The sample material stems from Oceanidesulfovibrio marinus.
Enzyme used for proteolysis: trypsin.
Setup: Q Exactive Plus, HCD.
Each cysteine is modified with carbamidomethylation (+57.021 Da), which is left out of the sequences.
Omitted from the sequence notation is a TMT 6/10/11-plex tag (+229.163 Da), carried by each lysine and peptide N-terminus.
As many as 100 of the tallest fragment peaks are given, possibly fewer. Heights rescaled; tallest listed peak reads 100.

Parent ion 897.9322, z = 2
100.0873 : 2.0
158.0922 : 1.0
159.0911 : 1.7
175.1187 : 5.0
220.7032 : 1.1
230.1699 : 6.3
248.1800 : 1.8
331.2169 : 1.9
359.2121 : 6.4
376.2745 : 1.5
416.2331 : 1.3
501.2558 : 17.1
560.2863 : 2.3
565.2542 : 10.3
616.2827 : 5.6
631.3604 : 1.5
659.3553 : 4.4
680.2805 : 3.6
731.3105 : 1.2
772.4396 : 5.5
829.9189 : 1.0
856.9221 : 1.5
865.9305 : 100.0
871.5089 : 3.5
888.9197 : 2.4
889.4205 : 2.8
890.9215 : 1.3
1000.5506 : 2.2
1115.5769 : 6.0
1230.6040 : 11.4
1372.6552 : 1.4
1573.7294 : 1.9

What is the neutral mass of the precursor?
1793.850 Da. Working: subtract the proton mass 1.00728 from the m/z, then multiply by 2.

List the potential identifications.
  EGGSVIVEDDWGM[+15.9949]R 99%

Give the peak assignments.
[(158.0922, "y_1-17"), (159.0911, "Imm-W"), (175.1187, "y_1"), (230.1699, "whole tag"), (331.2169, "a_1"), (359.2121, "b_1"), (416.2331, "b_2"), (501.2558, "y_4-64"), (560.2863, "b_4"), (565.2542, "y_4"), (616.2827, "y_5-64"), (631.3604, "a_5"), (659.3553, "b_5"), (680.2805, "y_5"), (731.3105, "y_6-64"), (772.4396, "b_6"), (865.9305, "precursor-64(2+)"), (871.5089, "b_7"), (888.9197, "precursor-18(2+)"), (889.4205, "precursor-17(2+)"), (1000.5506, "b_8"), (1115.5769, "b_9"), (1230.6040, "b_10"), (1372.6552, "y_13-64")]

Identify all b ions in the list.
b1, b2, b4, b5, b6, b7, b8, b9 and b10.

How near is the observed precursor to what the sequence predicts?
m/z calculated: 897.9301. Resulting error: +2.3 ppm.